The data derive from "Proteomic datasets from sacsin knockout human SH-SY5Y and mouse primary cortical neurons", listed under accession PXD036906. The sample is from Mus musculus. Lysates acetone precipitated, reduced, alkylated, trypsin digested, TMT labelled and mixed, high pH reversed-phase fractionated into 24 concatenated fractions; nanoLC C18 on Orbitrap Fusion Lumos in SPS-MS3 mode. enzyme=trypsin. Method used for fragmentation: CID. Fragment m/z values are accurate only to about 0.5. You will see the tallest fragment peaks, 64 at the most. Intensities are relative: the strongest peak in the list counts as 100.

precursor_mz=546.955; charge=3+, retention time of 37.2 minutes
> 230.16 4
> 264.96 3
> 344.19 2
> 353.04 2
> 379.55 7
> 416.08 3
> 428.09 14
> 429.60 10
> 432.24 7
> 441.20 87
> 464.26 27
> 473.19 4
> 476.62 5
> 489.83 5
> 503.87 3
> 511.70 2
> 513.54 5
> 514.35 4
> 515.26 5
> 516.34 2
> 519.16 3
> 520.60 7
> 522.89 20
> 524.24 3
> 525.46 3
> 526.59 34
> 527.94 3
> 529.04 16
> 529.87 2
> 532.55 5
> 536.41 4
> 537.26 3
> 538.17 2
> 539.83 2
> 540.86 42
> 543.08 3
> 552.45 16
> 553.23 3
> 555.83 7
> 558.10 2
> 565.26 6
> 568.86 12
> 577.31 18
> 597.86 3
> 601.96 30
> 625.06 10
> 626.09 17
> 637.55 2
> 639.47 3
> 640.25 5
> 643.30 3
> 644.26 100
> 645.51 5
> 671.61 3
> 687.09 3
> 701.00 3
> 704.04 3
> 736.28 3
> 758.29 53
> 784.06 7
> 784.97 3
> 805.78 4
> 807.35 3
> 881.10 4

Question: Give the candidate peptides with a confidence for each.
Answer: [+229.1629]-SALGEAPPGTPPC[+57.0215]R - 95%

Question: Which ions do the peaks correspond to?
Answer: y4 = 529.04, y8^2 = 441.20, y12^2 = 626.09, b4 = 558.10, b6 = 758.29, b7^2 = 428.09, a3 = 473.19, y4+i = 529.87

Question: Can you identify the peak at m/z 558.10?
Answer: You are looking at b4 at m/z 558.10, which corresponds to the first 4 residues (SALG), charge 1+.